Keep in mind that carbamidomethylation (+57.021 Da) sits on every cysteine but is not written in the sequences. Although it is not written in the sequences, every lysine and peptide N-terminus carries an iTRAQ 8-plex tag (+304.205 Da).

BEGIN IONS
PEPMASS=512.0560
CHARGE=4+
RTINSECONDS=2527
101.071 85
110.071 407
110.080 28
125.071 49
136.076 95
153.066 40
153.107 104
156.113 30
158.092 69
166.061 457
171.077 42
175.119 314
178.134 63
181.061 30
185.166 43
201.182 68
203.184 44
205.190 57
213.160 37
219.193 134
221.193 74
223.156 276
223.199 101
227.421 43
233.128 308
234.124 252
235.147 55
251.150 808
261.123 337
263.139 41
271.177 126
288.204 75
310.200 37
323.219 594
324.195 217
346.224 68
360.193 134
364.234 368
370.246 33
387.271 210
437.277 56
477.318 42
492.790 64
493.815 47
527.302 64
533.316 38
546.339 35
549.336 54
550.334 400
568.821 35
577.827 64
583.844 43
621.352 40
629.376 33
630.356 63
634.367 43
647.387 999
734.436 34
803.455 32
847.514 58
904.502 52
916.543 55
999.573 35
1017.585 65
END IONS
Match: IHLISTQSTIPYVLR
Assignment confidence: 0.90
Next best: none close
Elemental formula: C87[13C]7H157N24[15N]O25 | Calculated monoisotopic mass: 2044.1988 Da | Precursor error: -1.9 ppm | Explained intensity: 42% | Neutral mass: 2044.195 Da
Labelled peaks:
101.071: immonium Q
110.071: immonium H
136.076: immonium Y
158.092: y1-NH3+
175.119: y1+
271.177: y2-NH3+
288.204: y2+
324.195: y5++
360.193: internal PYV
364.234: internal HLI
370.246: y3-NH3+
387.271: y3+
549.336: b7++
550.334: y4+
583.844: b8-H2O++
630.356: y5-NH3+
634.367: b9-H2O++
647.387: y5+

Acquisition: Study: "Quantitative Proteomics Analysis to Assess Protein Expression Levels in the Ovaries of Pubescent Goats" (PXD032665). Species sampled: Capra hircus. The sample: strain: Anhui white goat; material: ovary; itraq mix: prepubertal and pubertal ovaries. Protein digestion was performed with trypsin. Instrument for these spectra: Q Exactive HF.